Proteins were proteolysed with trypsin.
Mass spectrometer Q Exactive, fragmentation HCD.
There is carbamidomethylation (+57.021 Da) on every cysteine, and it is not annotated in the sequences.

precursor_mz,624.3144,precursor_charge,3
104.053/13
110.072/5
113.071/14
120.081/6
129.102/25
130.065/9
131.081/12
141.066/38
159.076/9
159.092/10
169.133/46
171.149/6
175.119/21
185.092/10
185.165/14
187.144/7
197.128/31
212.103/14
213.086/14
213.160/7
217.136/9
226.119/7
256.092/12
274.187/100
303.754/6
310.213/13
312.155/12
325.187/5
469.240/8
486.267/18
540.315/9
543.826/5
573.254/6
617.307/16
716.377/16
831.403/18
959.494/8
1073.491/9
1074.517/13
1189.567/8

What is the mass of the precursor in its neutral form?
1869.921 Da, from (m/z − 1.00728) × 3.

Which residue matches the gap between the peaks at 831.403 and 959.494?
A residue mass of 128.095, that of lysine (K), matches the observed gap of 128.091.

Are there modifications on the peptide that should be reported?
No modifications to list.

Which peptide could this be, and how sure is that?
GTDPVLVDDKDVMPDVR - very strong, 99%

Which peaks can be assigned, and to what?
imm(M) 104.053; a2 131.081; b2-H2O 141.066; b2 159.076; int PV-CO 169.133; y1 175.119; int DP-CO 185.092; int VL-CO 185.165; int PV 197.128; int DP 213.086; int VL 213.160; b3-H2O 256.092; y2 274.187; int PVL 310.213; int DPV 312.155; y4-NH3 469.240; y4 486.267; y5 617.307; y6 716.377; y7 831.403; y8 959.494; y9 1074.517

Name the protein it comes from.
Glucose-6-phosphate isomerase (Pgi, P52029), residues 112 to 128.

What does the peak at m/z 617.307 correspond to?
Ion: y5. m/z: 617.307. Corresponds to the last 5 residues (MPDVR), charge 1+.